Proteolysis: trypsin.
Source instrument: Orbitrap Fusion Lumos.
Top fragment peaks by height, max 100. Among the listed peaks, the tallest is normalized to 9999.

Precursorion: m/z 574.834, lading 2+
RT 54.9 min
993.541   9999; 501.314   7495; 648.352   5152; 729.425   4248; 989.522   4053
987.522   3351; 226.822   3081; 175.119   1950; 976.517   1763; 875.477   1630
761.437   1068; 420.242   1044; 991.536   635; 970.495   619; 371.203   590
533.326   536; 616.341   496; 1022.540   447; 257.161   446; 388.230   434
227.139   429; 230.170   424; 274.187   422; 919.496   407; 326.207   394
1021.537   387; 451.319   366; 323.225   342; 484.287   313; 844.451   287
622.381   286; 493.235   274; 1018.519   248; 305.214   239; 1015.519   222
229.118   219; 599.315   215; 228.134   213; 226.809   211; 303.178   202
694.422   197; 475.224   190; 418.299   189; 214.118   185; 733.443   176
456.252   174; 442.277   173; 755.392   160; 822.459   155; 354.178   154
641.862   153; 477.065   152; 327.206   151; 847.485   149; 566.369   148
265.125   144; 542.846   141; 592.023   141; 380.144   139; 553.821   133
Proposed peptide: [TMTpro]-DIDINVR [0.99]
PTMs: a TMTpro tag on the N-terminus
Share of listed intensity explained: 47%
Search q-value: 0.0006
Neutral mass: 1147.653 Da
Peak labels:
| m/z | ion |
|---|---|
| 175.119 | y1 |
| 214.118 | int NV |
| 228.134 | int IN |
| 229.118 | int ID |
| 257.161 | y2-17 |
| 274.187 | y2 |
| 305.214 | intact tag |
| 371.203 | y3-17 |
| 388.230 | y3 |
| 420.242 | b1 |
| 484.287 | y4-17 |
| 501.314 | y4 |
| 533.326 | b2 |
| 599.315 | y5-17 |
| 616.341 | y5 |
| 648.352 | b3 |
| 729.425 | y6 |
| 733.443 | a4 |
| 761.437 | b4 |
| 847.485 | a5 |
| 875.477 | b5 |